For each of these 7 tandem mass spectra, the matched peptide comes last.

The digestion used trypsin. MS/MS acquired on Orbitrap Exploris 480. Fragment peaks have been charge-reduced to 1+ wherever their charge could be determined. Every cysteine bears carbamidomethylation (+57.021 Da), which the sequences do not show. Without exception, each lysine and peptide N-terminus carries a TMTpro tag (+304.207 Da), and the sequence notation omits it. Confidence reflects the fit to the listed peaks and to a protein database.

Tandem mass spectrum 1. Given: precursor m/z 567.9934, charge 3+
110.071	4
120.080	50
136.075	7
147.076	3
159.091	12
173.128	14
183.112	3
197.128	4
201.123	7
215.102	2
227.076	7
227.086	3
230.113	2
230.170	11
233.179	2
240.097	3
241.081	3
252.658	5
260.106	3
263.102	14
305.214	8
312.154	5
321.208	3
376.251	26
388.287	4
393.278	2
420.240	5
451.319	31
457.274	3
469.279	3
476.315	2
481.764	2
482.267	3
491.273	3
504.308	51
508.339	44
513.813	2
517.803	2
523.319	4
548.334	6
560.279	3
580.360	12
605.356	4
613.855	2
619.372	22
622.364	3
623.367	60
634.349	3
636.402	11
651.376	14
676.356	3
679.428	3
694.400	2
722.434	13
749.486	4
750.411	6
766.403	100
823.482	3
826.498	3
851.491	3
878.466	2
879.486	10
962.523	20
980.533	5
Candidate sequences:
1. AQFDLTVDGK	firm, 99%
Peak assignments: 451.319 y1; 508.339 y2; 623.367 y3; 722.434 y4; 823.482 y5; 376.251 b1; 504.308 b2; 651.376 b3; 766.403 b4; 879.486 b5; 980.533 b6; 605.356 y3-H2O; 634.349 b3-NH3; 962.523 b6-H2O; 476.315 a2; 851.491 a5; 173.128 internal TV-CO; 183.112 internal TV-H2O; 201.123 internal TV; 215.102 internal VD; 263.102 internal FD; 120.080 imm. F; 305.214 cleaved tag

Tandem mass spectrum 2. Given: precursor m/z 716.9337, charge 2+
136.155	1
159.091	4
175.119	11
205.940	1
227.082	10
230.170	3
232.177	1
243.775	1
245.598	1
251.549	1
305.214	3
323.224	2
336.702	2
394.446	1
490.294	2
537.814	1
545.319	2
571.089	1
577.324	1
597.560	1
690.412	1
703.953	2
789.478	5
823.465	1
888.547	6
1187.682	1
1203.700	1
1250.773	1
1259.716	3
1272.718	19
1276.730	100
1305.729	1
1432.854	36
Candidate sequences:
1. GQSLVVWAIR	good, 90%
Peak assignments: 175.119 y1; 545.319 y4; 490.294 b2; 577.324 b3; 690.412 b4; 789.478 b5; 888.547 b6; 1432.854 parent; 159.091 imm. W; 305.214 cleaved tag

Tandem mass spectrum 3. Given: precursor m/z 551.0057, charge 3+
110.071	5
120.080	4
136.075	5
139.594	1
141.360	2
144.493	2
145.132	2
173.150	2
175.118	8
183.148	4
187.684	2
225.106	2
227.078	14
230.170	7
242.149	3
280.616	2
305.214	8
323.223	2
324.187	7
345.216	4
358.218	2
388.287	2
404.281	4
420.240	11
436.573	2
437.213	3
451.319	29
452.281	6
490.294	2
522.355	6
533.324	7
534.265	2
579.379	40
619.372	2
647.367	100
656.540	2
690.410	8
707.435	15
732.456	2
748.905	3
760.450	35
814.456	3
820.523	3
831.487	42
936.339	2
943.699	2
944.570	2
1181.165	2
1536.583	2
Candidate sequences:
1. DLNLALQGAK	firm, 99%
Peak assignments: 451.319 y1; 522.355 y2; 579.379 y3; 707.435 y4; 820.523 y5; 420.240 b1; 533.324 b2; 647.367 b3; 760.450 b4; 831.487 b5; 944.570 b6; 690.410 y4-NH3; 814.456 b5-NH3; 619.372 a3; 732.456 a4; 242.149 internal LQ; 305.214 cleaved tag

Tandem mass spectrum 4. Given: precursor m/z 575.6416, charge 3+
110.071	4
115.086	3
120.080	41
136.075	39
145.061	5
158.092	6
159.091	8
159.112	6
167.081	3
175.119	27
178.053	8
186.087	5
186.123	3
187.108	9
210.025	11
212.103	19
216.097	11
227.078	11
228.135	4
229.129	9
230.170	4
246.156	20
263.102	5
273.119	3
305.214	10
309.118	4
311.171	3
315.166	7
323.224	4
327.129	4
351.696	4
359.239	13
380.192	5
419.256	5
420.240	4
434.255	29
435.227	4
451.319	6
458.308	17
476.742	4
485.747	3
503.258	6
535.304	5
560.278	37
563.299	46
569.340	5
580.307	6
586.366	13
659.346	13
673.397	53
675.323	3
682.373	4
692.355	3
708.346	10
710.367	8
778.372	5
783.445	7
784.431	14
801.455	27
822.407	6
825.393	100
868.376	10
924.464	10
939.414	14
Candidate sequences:
1. EEFDVQSQVLAR	firm, 99%
Peak assignments: 175.119 y1; 246.156 y2; 359.239 y3; 458.308 y4; 586.366 y5; 673.397 y6; 801.455 y7; 434.255 b1; 563.299 b2; 710.367 b3; 825.393 b4; 924.464 b5; 158.092 y1-NH3; 229.129 y2-NH3; 569.340 y5-NH3; 783.445 y7-H2O; 784.431 y7-NH3; 692.355 b3-H2O; 535.304 a2; 682.373 a3; 216.097 internal QS; 228.135 internal VQ; 263.102 internal FD; 315.166 internal VQS; 120.080 imm. F; 305.214 cleaved tag

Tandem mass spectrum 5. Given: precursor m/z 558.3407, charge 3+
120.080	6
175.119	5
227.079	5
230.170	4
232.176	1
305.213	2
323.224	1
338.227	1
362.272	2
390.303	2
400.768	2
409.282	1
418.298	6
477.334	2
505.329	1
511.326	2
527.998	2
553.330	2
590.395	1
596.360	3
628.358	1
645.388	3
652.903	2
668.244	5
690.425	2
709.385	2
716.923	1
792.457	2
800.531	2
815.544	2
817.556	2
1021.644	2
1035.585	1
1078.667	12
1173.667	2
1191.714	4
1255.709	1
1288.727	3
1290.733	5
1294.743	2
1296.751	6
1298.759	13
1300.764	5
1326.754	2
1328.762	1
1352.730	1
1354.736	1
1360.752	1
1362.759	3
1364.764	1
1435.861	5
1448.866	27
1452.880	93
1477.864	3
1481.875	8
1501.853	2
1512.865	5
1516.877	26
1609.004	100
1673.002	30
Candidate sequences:
1. ISM[+15.9949]GFPIKR	good, 90%
Peak assignments: 175.119 y1; 817.556 y4; 409.282 y4++; 1021.644 y6; 511.326 y6++; 1255.709 y8; 628.358 y8++; 418.298 b1; 505.329 b2; 709.385 b4; 590.395 y2-NH3; 800.531 y4-NH3; 400.768 y4-NH3++; 1191.714 y8-CH4SO; 596.360 y8-CH4SO++; 645.388 b4-CH4SO; 792.457 b5-CH4SO; 1481.875 b8-NH3; 390.303 a1; 477.334 a2; 1673.002 parent; 120.080 imm. F; 305.213 cleaved tag

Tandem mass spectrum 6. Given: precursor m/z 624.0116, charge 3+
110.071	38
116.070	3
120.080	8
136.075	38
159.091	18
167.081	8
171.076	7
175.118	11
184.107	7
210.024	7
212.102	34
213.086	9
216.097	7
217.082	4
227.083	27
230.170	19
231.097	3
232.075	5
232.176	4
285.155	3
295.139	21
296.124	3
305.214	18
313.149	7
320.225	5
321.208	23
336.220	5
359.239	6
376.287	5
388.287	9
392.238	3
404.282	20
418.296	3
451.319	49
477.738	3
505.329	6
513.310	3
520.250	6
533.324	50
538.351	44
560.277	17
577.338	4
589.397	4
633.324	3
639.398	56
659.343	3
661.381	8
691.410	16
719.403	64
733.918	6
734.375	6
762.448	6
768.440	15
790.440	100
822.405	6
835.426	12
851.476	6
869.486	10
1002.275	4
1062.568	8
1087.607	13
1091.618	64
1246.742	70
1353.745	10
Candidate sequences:
1. VEWAPNTETSK	firm, 99%
Peak assignments: 451.319 y1; 538.351 y2; 639.398 y3; 768.440 y4; 869.486 y5; 404.282 b1; 533.324 b2; 719.403 b3; 790.440 b4; 851.476 y5-H2O; 1062.568 y7-H2O; 376.287 a1; 505.329 a2; 691.410 a3; 762.448 a4; 184.107 internal PN-CO; 212.102 internal PN; 213.086 internal TE-H2O; 216.097 internal NT; 231.097 internal TE; 295.139 internal PNT-H2O; 313.149 internal PNT; 159.091 imm. W; 305.214 cleaved tag

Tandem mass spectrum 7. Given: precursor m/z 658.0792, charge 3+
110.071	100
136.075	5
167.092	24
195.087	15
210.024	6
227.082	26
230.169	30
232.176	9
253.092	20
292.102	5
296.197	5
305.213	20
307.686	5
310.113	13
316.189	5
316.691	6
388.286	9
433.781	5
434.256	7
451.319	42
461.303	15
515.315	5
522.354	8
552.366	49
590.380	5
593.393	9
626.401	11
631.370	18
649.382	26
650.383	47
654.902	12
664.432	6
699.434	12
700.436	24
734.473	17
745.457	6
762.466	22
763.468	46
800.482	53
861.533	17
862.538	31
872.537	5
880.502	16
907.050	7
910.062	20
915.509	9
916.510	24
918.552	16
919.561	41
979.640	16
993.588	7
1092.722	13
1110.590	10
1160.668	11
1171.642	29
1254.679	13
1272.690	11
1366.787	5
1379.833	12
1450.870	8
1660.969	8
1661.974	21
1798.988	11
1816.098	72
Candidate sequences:
1. EKIISEAAAK	good, 90%
Peak assignments: 451.319 y1; 522.354 y2; 593.393 y3; 664.432 y4; 880.502 y6; 993.588 y7; 434.256 b1; 433.781 b2++; 979.640 b3; 1092.722 b4; 590.380 b5++; 654.902 b6++; 1379.833 b7; 1450.870 b8; 305.213 cleaved tag